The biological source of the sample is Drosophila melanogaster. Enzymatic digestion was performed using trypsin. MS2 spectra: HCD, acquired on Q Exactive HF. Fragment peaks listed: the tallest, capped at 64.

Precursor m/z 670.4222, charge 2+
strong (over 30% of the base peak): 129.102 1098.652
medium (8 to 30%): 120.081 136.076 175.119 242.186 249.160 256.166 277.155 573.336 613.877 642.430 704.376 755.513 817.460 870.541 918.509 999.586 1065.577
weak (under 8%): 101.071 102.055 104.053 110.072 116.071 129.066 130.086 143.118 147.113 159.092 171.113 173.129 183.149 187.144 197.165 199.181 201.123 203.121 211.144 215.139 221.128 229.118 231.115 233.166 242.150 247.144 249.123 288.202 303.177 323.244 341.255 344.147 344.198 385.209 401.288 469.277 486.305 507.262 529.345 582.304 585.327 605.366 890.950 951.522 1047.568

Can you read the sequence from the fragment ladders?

The precursor ion (m/z 670.4222, charge 2+) has a neutral mass of 1338.830 Da.

y ladder as read from the C-terminus, with water plus a proton (19.018) as the base:
y1 175.119: +156.101 = R
y2 288.202: +113.083 = L/I
y3 401.288: +113.086 = L/I
y4 529.345: +128.057 = Q
y5 642.430: +113.085 = L/I
y6 755.513: +113.083 = L/I
y7 870.541: +115.028 = D
y8 999.586: +129.045 = E
y9 1098.652: +99.066 = V
Between the last y ion and the whole peptide (MH+): 241.19 = a gap consistent with K + L/I

The b ladder begins at 1.007 (a proton) and is read from the N-terminus:
b2 242.186: +241.179 = a gap consistent with K + L/I
b3 341.255: +99.069 = V
b5 585.327: +244.072 = a gap consistent with D + E, or M(+15.99) + P

These singly charged ions give only part of the sequence: <241.179>VEDLLQLLR. Read L as L or I.

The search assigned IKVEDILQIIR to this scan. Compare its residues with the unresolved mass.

241.179 = IK (calculated 241.179)
The whole peptide comes to 1338.823 Da, against 1338.830 measured.

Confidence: 0.99
What each peak is: Q immonium (101.071), E immonium (102.055), y(1) (175.119), b(2) (242.186), y(2) (288.202), b(3)-H2O (323.244), b(3) (341.255), internal-VED (344.147), y(3) (401.288), y(4) (529.345), b(5) (585.327), y(10)-NH3^2 (605.366), y(10)^2 (613.877), y(5) (642.430), y(6) (755.513), y(7) (870.541), y(8) (999.586), y(9) (1098.652)